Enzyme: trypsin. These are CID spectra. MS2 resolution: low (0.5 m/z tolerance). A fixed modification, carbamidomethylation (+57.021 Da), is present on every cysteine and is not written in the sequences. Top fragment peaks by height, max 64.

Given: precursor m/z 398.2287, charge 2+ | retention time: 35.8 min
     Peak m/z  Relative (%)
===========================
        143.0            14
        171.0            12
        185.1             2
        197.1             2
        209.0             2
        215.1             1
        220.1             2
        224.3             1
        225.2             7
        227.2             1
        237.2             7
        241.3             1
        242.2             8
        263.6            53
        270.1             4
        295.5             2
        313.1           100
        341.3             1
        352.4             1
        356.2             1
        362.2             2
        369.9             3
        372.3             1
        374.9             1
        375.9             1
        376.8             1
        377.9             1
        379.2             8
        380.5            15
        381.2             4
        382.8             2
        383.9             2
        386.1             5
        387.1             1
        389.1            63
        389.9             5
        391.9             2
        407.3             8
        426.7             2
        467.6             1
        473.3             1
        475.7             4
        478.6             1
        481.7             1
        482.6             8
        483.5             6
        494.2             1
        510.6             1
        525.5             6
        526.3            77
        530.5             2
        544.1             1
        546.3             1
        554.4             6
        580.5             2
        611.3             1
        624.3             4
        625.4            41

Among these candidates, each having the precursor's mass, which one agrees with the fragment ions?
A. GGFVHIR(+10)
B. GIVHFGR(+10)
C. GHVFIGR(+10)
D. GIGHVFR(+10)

GIVHFGR(+10), candidate B. Match counts for b and y ions: 4 for A, 13 for B, 5 for C and 6 for D.

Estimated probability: 99%
Ion assignments: {"a(2)": 143.0, "b(2)": 171.0, "y(1)": 185.1, "y(2)-NH3": 225.2, "y(2) or a(3)": 242.2, "y(4)(2+)": 263.6, "b(3)": 270.1, "y(5)(2+)": 313.1, "y(6)(2+)": 369.9, "b(4)": 407.3, "y(4)": 526.3, "b(5)": 554.4, "y(5)": 625.4}